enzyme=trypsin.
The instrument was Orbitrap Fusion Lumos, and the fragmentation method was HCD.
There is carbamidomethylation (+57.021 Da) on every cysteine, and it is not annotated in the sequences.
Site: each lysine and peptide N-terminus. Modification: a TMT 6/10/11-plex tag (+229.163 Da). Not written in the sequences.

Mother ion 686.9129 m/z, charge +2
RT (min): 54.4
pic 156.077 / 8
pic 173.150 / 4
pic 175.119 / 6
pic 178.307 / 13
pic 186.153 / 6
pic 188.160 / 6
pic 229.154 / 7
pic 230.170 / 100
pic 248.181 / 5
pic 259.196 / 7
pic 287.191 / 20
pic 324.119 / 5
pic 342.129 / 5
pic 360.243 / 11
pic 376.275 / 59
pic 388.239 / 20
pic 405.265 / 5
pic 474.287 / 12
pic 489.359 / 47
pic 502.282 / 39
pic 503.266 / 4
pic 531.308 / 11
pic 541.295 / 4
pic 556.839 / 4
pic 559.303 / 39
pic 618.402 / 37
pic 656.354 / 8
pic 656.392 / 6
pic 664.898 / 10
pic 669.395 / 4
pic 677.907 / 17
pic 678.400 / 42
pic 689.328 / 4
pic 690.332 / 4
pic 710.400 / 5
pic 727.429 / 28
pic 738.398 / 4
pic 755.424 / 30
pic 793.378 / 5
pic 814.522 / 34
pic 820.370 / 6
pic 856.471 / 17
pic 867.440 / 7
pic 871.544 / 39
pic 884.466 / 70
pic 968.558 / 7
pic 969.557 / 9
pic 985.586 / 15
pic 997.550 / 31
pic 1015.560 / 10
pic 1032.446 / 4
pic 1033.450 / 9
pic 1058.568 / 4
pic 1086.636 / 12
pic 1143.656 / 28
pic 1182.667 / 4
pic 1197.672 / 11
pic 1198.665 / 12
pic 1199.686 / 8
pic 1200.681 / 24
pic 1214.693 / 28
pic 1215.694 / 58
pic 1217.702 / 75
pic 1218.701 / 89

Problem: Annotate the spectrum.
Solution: 230.170 tag ion, 259.196 a1+, 287.191 b1+, 360.243 a2+, 376.275 y1+, 388.239 b2+, 474.287 a3+, 489.359 y2+, 502.282 b3+, 531.308 a4+, 541.295 b4-H2O+, 559.303 b4+, 618.402 y3+, 656.354 b5+, 677.907 precursor-H2O++, 678.400 precursor-NH3++, 727.429 a6+, 738.398 b6-NH3+, 755.424 b6+, 814.522 y5+, 856.471 a7+, 867.440 b7-NH3+, 871.544 y6+, 884.466 b7+, 968.558 y7-NH3+, 969.557 a8+, 985.586 y7+, 997.550 b8+, 1086.636 y8+

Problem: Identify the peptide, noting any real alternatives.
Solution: GTNGPVELK
Confidence: near certain, 99%

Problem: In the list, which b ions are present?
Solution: b1, b2, b3, b4, b5, b6, b7 and b8.

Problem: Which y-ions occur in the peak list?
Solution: y1, y2, y3, y5, y6, y7 and y8.

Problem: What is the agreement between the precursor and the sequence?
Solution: The calculated m/z equals 686.9137; accordingly, the error equals -1.1 ppm.